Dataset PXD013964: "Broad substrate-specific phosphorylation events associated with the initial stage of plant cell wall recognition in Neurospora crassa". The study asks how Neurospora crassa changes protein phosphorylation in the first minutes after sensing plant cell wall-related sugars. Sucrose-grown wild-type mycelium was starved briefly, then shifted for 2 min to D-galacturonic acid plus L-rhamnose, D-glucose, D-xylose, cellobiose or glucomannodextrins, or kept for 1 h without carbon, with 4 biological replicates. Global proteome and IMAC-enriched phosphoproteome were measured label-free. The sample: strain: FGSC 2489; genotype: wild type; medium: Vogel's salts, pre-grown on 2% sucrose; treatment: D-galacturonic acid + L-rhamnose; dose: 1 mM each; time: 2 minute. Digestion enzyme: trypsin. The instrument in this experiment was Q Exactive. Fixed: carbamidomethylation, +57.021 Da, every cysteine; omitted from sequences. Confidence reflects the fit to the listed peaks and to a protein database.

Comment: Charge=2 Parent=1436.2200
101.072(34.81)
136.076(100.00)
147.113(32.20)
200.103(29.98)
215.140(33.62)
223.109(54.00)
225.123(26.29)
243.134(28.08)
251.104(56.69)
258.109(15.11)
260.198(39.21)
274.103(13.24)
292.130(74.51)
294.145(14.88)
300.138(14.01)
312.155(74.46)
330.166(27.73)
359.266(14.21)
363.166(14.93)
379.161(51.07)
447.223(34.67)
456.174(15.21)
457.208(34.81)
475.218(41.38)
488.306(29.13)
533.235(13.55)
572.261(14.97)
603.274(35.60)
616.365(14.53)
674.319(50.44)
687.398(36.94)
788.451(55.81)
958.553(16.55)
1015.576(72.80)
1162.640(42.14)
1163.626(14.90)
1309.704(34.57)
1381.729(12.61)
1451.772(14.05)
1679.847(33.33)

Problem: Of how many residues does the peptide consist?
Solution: It has 27 residues.

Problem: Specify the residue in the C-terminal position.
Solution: Lysine (K).

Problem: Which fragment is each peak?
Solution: 101.07 = Q immonium, 136.08 = Y immonium, 147.11 = y(1), 200.10 = int. QA, 215.14 = a(2), 223.11 = int. SY-CO, 225.12 = b(2)-H2O, 243.13 = b(2), 251.10 = int. SY, 258.11 = int. QE, 260.20 = y(2), 274.10 = int. TGD, 292.13 = int. YQ, 300.14 = int. PMA, 312.16 = b(3)-H2O, 330.17 = b(3), 359.27 = y(3), 363.17 = int. YQA, 379.16 = int. SYQ, 475.22 = b(4)-H2O, 488.31 = y(4), 603.27 = b(5)-H2O, 616.37 = y(5), 674.32 = b(6)-H2O, 687.40 = y(6), 788.45 = y(7), 958.55 = y(9), 1015.58 = y(10), 1162.64 = y(11), 1309.70 = y(12), 1451.77 = y(14)

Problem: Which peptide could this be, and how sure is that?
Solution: ELSYQATGDLNPMAAFFGGLTAQEVLK
Est. probability: 0.99

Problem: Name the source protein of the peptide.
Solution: Ubiquitin-activating enzyme E1 1 (NCU04370, Q7RWR0), residues 361 to 387.

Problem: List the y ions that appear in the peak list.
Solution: y1, y2, y3, y4, y5, y6, y7, y9, y10, y11, y12 and y14.